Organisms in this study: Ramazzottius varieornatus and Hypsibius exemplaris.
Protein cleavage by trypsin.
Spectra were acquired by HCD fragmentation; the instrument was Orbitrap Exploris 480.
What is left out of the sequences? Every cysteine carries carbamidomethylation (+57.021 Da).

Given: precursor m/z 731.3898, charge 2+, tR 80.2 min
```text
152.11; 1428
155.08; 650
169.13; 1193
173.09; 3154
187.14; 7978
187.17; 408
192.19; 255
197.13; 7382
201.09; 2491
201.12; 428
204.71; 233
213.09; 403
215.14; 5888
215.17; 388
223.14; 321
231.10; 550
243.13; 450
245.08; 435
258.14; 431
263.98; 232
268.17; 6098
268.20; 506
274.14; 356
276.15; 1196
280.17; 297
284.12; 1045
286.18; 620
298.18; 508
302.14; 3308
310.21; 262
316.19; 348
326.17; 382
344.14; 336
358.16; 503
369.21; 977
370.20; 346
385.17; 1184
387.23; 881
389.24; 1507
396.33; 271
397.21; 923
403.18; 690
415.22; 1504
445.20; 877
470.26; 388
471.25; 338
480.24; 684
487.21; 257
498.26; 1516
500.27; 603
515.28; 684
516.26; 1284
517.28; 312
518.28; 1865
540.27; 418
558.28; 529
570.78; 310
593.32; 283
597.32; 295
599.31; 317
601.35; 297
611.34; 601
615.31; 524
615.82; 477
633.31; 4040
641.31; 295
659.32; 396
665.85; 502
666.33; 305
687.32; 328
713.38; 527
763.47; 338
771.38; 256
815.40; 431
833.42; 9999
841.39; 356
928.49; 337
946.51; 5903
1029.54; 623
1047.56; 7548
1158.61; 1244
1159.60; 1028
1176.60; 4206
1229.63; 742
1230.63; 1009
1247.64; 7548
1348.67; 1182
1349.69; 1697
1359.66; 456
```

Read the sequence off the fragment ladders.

Precursor (2+) at m/z 731.3898: neutral mass 1460.765 Da.

In the y series, reading runs from the C-terminus and begins at water plus a proton (19.018):
y2 276.15: +257.13 = maybe A + W, or E + K, or R + T; order not shown
y3 389.24: +113.09 = L/I
y4 518.28: +129.04 = E
y5 633.31: +115.03 = D
y7 833.42: +200.11 = maybe L/I + S, or T + V; order not shown
y8 946.51: +113.09 = L/I
y9 1047.56: +101.05 = T
y10 1176.60: +129.04 = E
y11 1247.64: +71.04 = A
y12 1348.67: +101.03 = T
Last y ion to MH+: 113.10 = L/I

Stepping through the b ions from the N-terminus, beginning from a proton (1.007):
b2 215.14: +214.13 = maybe L/I + T; order not shown
b3 286.18: +71.04 = A
b4 415.22: +129.04 = E
b5 516.26: +101.04 = T

Result: LTAETL(200.11 Da)DEL(257.13 Da), incomplete where a mass is shown. L = Leu or Ile.

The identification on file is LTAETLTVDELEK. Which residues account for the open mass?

TV weighs 200.116, for the gap of 200.11.
EK weighs 257.138, for the gap of 257.13.
The peptide's calculated mass is 1460.761 Da.

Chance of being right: 0.99
Interpreted peaks: 833.42 = y7, 187.14 = a2, 1047.56 = y9, 1247.64 = y11, 197.13 = b2-H2O, 268.17 = b3-H2O, 946.51 = y8, 215.14 = b2, 1176.60 = y10, 633.31 = y5, 302.14 = int. TAE, 173.09 = int. TA, 201.09 = int. AE, 518.28 = y4, 1349.69 = y12 M+1, 498.26 = b5-H2O, 389.24 = y3, 415.22 = b4, 516.26 = b5, 276.15 = y2, 1348.67 = y12, 284.12 = int. TAE-H2O, 1230.63 = y11-H2O M+1, 397.21 = b4-H2O, 387.23 = a4, 445.20 = int. TVDE, 1229.63 = y11-H2O, 403.18 = int. TAET, 515.28 = y9-H2O^2+, 155.08 = int. TA-H2O, 1029.54 = y9-H2O, 286.18 = b3, 500.27 = y4-H2O, 611.34 = b6-H2O, 231.10 = int. ET, 615.31 = y11-H2O^2+, 358.16 = int. DEL, 665.85 = y12-H2O^2+, 243.13 = int. EL, 245.08 = int. DE, 815.40 = y7-H2O, 258.14 = y2-H2O, 201.12 = int. TV, 213.09 = int. ET-H2O, 928.49 = y8-H2O, 344.14 = int. VDE, 666.33 = y12-NH3^2+